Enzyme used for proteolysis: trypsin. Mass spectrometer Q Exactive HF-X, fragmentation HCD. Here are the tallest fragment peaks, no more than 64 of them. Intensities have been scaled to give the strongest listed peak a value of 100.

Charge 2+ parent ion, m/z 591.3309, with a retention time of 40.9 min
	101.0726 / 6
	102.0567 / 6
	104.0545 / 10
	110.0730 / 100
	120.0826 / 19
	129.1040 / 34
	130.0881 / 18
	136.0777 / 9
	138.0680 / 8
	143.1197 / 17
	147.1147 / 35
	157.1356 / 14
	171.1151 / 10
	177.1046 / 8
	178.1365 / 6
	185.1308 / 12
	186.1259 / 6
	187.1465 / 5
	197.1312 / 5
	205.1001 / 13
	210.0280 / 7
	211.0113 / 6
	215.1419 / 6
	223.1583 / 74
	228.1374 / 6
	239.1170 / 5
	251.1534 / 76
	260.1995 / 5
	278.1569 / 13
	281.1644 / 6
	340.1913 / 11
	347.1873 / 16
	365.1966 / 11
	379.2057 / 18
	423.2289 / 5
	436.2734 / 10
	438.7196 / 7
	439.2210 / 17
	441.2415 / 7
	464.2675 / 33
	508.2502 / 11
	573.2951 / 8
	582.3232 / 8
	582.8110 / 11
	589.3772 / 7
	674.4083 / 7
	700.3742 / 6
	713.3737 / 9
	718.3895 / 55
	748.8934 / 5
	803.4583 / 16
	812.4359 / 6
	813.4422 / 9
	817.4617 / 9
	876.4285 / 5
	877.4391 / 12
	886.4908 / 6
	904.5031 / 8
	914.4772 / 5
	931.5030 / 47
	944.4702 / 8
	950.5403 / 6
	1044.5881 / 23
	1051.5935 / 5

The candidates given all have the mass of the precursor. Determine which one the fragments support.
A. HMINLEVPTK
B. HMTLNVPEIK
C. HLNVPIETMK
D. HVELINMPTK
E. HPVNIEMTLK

C

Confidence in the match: confident
What each peak is: 102.0567 imm E | 104.0545 imm M | 110.0730 imm H | 129.1040 y1-H2O | 130.0881 y1-NH3 | 147.1147 y1 | 197.1312 int VP | 223.1583 a2 | 228.1374 int LN | 251.1534 b2 | 278.1569 y2 | 281.1644 b5²⁺ | 340.1913 int PIE | 347.1873 b3-H2O | 365.1966 b3 | 379.2057 y3 | 436.2734 a4 | 441.2415 int PIET | 464.2675 b4 | 508.2502 y4 | 582.3232 precursor-H2O²⁺ | 582.8110 precursor-NH3²⁺ | 674.4083 b6 | 700.3742 y6-H2O | 718.3895 y6 | 803.4583 b7 | 817.4617 y7 | 886.4908 b8-H2O | 904.5031 b8 | 914.4772 y8-NH3 | 931.5030 y8 | 1044.5881 y9